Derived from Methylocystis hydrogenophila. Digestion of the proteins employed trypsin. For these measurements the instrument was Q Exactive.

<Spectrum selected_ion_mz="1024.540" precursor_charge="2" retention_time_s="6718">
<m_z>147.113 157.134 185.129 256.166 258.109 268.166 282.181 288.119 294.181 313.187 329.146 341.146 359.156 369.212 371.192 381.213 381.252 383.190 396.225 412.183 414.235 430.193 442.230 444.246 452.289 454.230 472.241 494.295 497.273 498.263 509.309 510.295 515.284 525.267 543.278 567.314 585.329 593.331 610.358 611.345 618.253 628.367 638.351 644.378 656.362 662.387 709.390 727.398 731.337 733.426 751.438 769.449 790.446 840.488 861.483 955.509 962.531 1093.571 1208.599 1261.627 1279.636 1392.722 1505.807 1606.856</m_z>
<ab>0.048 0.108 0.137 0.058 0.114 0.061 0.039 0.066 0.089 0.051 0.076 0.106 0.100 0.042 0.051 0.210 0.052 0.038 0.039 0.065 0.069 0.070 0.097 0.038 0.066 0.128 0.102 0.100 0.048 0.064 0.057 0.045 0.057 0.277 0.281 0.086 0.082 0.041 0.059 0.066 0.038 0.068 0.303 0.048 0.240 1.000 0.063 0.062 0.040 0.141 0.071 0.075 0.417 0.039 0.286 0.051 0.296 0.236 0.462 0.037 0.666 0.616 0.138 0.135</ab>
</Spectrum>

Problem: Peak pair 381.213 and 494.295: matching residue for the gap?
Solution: The residue matching the gap of 113.082 is leucine or isoleucine (L/I), residue mass 113.084.

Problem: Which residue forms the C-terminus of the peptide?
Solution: The residue is lysine (K).

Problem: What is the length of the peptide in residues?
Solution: Residue count: 21.

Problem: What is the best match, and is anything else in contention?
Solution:
1. AIAGETILADMTAGAPALSFK (99%)

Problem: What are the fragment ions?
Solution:
147.113 → y1
294.181 → y2
381.213 → y3
494.295 → y4
662.387 → y6
733.426 → y7
790.446 → y8
861.483 → y9
962.531 → y10
1093.571 → y11
1208.599 → y12
1279.636 → y13
1392.722 → y14
1505.807 → y15
1606.856 → y16
185.129 → b2
256.166 → b3
313.187 → b4
442.230 → b5
543.278 → b6
656.362 → b7
769.449 → b8
840.488 → b9
955.509 → b10
644.378 → y6-H2O
1261.627 → y13-H2O
525.267 → b6-H2O
638.351 → b7-H2O
751.438 → b8-H2O
157.134 → a2
414.235 → a5
515.284 → a6
628.367 → a7
258.109 → int AGE
282.181 → int PAL
288.119 → int GET
359.156 → int AGET
369.212 → int PALS
371.192 → int IAGE